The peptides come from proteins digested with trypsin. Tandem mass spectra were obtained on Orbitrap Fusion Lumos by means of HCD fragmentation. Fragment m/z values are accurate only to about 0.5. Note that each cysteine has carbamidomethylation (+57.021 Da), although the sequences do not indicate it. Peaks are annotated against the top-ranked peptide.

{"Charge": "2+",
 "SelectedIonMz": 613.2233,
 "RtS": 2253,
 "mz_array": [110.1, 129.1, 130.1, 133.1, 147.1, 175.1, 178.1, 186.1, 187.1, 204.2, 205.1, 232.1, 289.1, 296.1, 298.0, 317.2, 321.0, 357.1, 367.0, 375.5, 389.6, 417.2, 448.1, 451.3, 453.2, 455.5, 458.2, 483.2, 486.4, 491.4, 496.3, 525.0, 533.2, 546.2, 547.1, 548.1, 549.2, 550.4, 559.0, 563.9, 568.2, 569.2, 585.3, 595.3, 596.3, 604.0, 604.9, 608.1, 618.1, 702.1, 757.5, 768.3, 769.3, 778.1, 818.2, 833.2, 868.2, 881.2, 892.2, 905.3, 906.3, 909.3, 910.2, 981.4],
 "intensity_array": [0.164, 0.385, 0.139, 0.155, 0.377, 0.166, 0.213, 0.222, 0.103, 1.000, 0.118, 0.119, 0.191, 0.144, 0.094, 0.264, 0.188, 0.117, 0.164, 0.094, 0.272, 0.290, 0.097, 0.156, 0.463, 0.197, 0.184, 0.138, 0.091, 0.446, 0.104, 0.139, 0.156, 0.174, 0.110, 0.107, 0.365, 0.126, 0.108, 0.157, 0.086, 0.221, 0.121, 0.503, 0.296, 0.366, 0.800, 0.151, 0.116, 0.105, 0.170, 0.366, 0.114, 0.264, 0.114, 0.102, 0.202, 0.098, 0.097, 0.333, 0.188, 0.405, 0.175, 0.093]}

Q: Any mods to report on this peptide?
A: No.

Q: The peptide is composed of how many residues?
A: Residue count: 9.

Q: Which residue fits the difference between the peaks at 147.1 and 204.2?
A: The two peaks differ by 57.1; this matches glycine (G), residue mass 57.0.

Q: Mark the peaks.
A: 147.1 is y1; 204.2 is y2; 317.2 is y3; 768.3 is y6; 905.3 is y7; 453.2 is y7^2; 533.2 is y8^2; 321.0 is b2; 458.2 is b3; 618.1 is b4; 778.1 is b5; 909.3 is b6; 129.1 is y1-H2O; 186.1 is y2-H2O; 133.1 is a1; 881.2 is a6; 604.0 is precursor-H2O^2; 110.1 is imm(H); 769.3 is y6 M+1; 906.3 is y7 M+1; 910.2 is b6 M+1

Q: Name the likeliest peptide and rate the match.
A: CCHCCMLGK
Estimated probability: 0.99

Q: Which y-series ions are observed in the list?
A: y1, y2, y3, y6, y7 and y8.